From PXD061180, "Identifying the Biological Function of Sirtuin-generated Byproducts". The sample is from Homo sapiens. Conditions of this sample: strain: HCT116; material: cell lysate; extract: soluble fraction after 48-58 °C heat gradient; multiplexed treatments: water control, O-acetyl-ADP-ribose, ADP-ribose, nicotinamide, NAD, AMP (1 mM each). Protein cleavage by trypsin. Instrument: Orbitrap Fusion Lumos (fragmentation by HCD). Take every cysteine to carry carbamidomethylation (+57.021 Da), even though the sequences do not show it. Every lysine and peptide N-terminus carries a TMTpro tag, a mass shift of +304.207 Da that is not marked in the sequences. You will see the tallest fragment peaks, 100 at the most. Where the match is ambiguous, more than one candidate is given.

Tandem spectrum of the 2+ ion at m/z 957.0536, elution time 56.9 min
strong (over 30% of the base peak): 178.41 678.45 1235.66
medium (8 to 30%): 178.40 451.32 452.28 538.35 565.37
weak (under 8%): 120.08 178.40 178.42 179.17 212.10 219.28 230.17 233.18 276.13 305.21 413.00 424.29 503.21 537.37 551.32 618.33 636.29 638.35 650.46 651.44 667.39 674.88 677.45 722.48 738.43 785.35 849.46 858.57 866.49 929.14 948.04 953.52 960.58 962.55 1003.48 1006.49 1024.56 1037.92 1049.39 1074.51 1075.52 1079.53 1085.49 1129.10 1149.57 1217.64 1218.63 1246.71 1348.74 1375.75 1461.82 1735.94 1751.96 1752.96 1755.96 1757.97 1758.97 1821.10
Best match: FLIPNASQAESK (99%)
Chemical formula: C74[13C]14H143N17[15N]4O25
Stretches of unproven order: P4-N5
Ion assignments: 120.08 imm. F | 212.10 internal PN | 305.21 intact tag | 424.29 a1 | 451.32 y1 | 452.28 b1 | 537.37 a2 | 538.35 y2 | 565.37 b2 | 618.33 y9++ | 650.46 a3 | 667.39 y3 | 674.88 y10++ | 678.45 b3 | 738.43 y4 | 849.46 y5-NH3 | 866.49 y5 | 948.04 precursor-H2O++ | 953.52 y6 | 960.58 b6 | 1024.56 y7 | 1217.64 y9-H2O | 1218.63 y9-NH3 | 1235.66 y9 | 1246.71 b9 | 1348.74 y10 | 1375.75 b10 | 1461.82 y11